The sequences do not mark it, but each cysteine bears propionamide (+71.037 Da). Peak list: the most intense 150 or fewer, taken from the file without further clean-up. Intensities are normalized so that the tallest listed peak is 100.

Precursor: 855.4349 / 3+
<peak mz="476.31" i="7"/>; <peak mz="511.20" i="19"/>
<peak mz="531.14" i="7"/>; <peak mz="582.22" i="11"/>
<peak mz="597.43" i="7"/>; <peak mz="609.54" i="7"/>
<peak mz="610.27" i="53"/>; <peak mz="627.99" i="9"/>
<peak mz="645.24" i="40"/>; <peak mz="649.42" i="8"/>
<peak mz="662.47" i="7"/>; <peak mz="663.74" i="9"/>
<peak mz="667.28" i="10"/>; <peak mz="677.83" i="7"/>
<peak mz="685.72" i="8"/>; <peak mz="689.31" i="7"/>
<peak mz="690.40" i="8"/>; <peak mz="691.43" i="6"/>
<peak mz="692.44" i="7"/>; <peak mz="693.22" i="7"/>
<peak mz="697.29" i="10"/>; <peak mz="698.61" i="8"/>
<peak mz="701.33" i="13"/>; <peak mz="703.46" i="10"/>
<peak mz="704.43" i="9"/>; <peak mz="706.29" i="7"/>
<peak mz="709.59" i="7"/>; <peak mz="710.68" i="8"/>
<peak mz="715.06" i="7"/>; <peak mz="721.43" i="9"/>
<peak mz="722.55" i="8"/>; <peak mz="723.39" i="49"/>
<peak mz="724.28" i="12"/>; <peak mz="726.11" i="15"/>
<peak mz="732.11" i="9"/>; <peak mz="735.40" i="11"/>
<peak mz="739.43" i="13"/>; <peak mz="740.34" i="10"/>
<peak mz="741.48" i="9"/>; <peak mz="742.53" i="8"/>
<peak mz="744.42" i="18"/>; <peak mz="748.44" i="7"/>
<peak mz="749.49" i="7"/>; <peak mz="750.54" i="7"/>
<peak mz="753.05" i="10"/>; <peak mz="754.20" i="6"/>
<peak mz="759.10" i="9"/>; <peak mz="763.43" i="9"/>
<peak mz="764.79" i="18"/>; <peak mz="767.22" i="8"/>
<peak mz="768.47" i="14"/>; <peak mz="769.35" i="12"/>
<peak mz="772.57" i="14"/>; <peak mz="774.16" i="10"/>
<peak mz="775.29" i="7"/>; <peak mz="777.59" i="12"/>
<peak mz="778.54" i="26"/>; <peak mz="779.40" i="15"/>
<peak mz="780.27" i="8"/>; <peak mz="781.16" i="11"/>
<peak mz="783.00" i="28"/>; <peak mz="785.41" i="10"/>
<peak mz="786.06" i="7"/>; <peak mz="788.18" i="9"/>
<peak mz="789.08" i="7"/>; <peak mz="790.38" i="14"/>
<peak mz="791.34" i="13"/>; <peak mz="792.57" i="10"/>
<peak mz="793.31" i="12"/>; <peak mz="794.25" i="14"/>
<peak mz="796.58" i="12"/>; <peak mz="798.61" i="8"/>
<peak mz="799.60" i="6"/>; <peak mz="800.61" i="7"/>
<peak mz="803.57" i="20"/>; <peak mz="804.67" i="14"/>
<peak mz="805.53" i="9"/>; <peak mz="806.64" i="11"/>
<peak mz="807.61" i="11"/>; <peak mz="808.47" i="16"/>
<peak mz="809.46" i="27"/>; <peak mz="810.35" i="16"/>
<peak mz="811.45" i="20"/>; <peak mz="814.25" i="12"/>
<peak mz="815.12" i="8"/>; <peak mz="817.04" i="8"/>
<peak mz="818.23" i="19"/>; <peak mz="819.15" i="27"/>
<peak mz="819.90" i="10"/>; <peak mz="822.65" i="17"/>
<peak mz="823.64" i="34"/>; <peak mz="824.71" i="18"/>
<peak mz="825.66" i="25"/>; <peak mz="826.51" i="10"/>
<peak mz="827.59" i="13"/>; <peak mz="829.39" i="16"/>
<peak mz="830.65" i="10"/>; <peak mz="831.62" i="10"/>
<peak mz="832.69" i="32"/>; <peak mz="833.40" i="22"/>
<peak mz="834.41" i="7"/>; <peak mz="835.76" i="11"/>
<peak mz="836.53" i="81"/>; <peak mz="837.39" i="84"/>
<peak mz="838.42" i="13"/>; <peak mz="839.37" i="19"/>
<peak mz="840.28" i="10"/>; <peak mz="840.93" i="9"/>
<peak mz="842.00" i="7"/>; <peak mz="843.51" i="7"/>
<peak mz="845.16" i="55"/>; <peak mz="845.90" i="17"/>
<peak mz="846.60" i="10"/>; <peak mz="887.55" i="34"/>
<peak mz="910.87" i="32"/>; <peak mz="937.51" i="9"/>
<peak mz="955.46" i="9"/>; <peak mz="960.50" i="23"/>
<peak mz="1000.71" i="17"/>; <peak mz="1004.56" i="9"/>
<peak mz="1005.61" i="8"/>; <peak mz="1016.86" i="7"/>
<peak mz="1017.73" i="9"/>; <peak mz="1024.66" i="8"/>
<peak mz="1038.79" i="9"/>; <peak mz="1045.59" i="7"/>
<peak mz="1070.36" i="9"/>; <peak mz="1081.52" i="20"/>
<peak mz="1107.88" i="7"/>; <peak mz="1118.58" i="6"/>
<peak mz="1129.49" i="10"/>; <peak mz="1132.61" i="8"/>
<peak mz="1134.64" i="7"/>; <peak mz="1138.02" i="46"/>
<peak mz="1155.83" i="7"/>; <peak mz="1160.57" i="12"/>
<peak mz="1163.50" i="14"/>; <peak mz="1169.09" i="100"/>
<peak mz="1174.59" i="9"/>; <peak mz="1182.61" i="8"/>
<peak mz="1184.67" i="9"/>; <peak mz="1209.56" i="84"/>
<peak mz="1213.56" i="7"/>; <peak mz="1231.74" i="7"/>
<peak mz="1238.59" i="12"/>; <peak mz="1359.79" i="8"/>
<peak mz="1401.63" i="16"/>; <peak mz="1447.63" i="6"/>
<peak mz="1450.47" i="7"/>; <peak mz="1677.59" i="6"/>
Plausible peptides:
  NIPTVNENLENYYLE[Methyl]VNQLE[Methyl]K, fairly confident
Calculated mass: 2563.2806 Da; Explained intensity: 25%; Source protein: Lumican (LUM, P51884); Location: 268-288; Species: Homo sapiens; Observed mass: 2563.283 Da; Order taken from the database: N1-I2, P3-T4, V5-E7, N8-L9, E10-N11
Matched peaks: 645.24 y5, 744.42 y6, 887.55 y7, 1000.71 y8, 1163.50 y9, 785.41 y12 2+, 1070.36 y17 2+, 1169.09 y19 2+, 768.47 b7, 1238.59 b11, 1401.63 b12, 701.33 b12 2+, 783.00 b13 2+, 839.37 b14 2+, 910.87 b15 2+, 960.50 b16 2+, 1017.73 b17 2+, 1081.52 b18 2+, 1138.02 b19 2+, 1209.56 b20 2+, 692.44 b12-H2O 2+

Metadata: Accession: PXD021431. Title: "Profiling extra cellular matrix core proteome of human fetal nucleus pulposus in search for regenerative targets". The biological material was derived from Homo sapiens. The sample: material: nucleus pulposus tissue; extract: total protein (RIPA and 2% SDS), SDS-PAGE pre-fractionated. Peptides were generated by digestion with trypsin. Instrument and fragmentation method: LTQ Orbitrap Velos, CID. Fragment m/z values are accurate only to about 0.5.